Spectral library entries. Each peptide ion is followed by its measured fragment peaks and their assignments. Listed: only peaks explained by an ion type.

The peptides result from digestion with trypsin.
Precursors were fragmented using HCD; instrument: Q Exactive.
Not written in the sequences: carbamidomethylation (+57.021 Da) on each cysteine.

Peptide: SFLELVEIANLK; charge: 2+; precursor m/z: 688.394
120.081=53% (imm(F)),129.102=38% (y(1)-H2O),130.086=18% (y(1)-NH3),147.113=27% (y(1)),185.164=7% (internal-LV-CO),
186.088=8% (internal-AN),201.123=45% (internal-VE-CO),207.113=100% (a(2)),213.160=7% (internal-LV),215.139=28% (internal-LE-CO),
229.118=24% (internal-VE),235.107=56% (b(2)),243.133=39% (internal-LE),260.197=8% (y(2)),299.171=12% (internal-IAN),
330.178=7% (b(3)-H2O),348.192=19% (b(3)),356.219=9% (internal-LEL),357.213=10% (y(3)-NH3),374.240=17% (y(3)),
445.277=24% (y(4)),459.226=9% (b(4)-H2O),477.234=11% (b(4)),558.358=21% (y(5)),786.471=29% (y(7)),
899.558=19% (y(8)),1028.602=14% (y(9)),1141.688=8% (y(10))
Probability: 0.99